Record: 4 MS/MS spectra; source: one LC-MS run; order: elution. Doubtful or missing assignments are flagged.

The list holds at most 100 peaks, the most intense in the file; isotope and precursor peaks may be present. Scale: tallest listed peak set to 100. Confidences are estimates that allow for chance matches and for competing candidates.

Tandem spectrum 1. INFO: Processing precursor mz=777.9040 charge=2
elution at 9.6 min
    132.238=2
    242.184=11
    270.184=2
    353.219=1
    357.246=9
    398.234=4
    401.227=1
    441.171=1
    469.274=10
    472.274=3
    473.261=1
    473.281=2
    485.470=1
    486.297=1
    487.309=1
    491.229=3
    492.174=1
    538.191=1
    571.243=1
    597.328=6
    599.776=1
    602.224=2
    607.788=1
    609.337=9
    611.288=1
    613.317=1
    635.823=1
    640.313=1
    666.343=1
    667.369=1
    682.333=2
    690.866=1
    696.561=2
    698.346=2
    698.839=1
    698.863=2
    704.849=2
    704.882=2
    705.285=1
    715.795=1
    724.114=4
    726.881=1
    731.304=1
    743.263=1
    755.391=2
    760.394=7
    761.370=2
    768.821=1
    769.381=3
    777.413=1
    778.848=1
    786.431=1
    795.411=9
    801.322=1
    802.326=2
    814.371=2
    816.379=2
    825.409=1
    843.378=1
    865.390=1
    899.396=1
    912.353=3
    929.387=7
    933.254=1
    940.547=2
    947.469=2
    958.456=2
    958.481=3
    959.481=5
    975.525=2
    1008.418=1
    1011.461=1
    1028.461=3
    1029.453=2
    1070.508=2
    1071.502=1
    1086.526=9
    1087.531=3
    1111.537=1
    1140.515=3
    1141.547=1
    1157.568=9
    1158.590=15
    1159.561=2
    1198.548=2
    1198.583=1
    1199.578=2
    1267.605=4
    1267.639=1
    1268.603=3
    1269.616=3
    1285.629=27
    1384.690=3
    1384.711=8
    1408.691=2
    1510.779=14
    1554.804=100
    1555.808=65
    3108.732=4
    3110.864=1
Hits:
* [Carbamidomethyl]-LVQAQYWHDPIK | 0.90
Fragment matches: a2 at 242.184 | b2 at 270.184 | y3 at 357.246 | b3 at 398.234 | b4 at 469.274 | y4 at 472.274 | b5 at 597.328 | b9^2 at 599.776 | y5 at 609.337 | b11^2 at 704.849 | b6 at 760.394 | parent-NH3^2 at 769.381 | y6 at 795.411 | y7 at 958.481 | y8 at 1086.526 | y8 M+1 at 1087.531 | y9 at 1157.568 | b9 at 1198.548 | y10-H2O at 1267.605 | y10-H2O M+1 at 1268.603 | y10-H2O M+2 at 1269.616 | y10 at 1285.629 | y11 at 1384.711 | b11 at 1408.691 | parent at 1554.804 | parent M+1 at 1555.808

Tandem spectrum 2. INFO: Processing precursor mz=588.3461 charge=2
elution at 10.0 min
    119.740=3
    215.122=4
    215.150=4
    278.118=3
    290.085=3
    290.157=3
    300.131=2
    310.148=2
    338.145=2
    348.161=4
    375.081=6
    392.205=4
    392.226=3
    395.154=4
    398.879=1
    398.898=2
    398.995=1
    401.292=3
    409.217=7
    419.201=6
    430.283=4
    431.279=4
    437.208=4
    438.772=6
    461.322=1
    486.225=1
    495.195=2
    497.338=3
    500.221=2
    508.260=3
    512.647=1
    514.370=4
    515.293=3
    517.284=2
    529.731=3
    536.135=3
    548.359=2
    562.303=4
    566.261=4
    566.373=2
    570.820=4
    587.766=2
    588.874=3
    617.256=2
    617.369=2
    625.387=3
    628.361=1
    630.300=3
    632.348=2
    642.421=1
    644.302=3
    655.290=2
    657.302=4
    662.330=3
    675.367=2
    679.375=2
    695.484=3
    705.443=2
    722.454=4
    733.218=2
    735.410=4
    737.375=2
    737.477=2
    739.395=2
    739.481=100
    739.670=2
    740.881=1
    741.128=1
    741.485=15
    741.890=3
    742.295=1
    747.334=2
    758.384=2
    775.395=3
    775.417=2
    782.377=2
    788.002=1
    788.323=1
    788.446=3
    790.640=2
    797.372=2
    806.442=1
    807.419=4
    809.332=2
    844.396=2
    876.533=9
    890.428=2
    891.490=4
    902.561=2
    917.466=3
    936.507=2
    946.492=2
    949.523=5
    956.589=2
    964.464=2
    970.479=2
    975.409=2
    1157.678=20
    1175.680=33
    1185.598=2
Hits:
* EGLHPQIIIR | 0.99
Fragment matches: y3 at 401.292 | a4 at 409.217 | b4-H2O at 419.201 | b4 at 437.208 | y7^2 at 438.772 | y4-NH3 at 497.338 | y4 at 514.370 | y5 at 642.421 | b6-H2O at 644.302 | b6 at 662.330 | y6-NH3 at 722.454 | y6 at 739.481 | b7-NH3 at 758.384 | b7 at 775.417 | y7 at 876.533 | parent at 1175.680

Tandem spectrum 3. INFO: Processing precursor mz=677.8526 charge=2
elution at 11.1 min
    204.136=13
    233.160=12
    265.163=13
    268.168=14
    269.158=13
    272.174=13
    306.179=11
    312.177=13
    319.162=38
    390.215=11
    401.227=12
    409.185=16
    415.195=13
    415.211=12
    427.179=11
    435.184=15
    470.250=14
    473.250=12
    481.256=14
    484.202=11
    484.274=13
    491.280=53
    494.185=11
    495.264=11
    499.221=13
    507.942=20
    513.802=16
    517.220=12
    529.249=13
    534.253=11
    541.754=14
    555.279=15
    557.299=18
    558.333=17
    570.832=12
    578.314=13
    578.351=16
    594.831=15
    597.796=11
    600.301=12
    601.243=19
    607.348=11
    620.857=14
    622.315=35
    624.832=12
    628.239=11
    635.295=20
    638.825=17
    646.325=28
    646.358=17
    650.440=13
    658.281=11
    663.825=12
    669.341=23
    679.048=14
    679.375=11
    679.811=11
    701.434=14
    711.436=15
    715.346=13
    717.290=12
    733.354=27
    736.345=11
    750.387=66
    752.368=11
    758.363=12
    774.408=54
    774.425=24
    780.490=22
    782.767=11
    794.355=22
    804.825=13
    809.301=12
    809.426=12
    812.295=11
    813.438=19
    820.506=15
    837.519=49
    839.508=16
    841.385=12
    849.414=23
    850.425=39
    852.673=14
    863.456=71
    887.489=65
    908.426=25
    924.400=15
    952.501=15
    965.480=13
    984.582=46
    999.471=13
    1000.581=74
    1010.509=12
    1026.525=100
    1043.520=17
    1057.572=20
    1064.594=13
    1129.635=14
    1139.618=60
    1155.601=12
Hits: no reliable match

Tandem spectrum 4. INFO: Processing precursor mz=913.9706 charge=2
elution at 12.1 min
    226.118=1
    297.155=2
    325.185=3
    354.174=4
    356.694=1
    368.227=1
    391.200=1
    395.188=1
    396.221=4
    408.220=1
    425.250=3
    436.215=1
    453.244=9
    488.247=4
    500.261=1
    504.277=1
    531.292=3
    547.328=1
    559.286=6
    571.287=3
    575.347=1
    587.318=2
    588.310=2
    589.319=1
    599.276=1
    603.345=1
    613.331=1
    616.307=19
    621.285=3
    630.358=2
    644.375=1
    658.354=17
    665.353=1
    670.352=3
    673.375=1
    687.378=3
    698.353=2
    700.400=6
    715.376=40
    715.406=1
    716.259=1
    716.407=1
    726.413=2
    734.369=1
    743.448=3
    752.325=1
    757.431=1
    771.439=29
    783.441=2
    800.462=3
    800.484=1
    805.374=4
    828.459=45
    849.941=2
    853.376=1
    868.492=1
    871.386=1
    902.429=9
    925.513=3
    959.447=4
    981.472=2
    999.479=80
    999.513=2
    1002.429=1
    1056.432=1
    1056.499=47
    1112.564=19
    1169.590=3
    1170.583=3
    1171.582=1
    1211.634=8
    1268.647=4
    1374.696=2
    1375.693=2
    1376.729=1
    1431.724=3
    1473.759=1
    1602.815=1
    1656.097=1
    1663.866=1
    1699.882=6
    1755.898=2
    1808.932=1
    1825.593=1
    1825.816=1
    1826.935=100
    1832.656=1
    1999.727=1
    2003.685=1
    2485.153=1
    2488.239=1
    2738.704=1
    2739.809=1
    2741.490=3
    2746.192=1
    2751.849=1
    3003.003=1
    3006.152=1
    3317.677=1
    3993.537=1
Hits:
* [Carbamidomethyl]-APQVYVLPPPAEEMTK | 0.60
Fragment matches: b2 at 226.118 | internal PQV at 325.185 | b3 at 354.174 | a4 at 425.250 | b4-NH3 at 436.215 | b4 at 453.244 | internal PQVY at 488.247 | internal PQVYV at 587.318 | a5 at 588.310 | a5 M+1 at 589.319 | b5-NH3 at 599.276 | b5 at 616.307 | internal PPPAEE at 621.285 | a6 at 687.378 | b6-NH3 at 698.353 | internal PQVYVL at 700.400 | b6 at 715.376 | a7 at 800.462 | y7 at 805.374 | b7 at 828.459 | y15^2 at 849.941 | y8 at 902.429 | b8 at 925.513 | y9-H2O at 981.472 | y9 at 999.479 | y10 at 1112.564 | y11 at 1211.634 | y12 at 1374.696 | y12 M+1 at 1375.693 | b13-NH3 at 1431.724 | y13 at 1473.759 | parent at 1826.935

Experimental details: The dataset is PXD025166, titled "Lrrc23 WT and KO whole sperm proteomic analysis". The sample was taken from Mus musculus. The sample: material: sperm; genotype: Lrrc23 knockout; extract: urea lysate, trypsin digest. Protein digestion was performed with trypsin. Spectrometer: timsTOF Pro.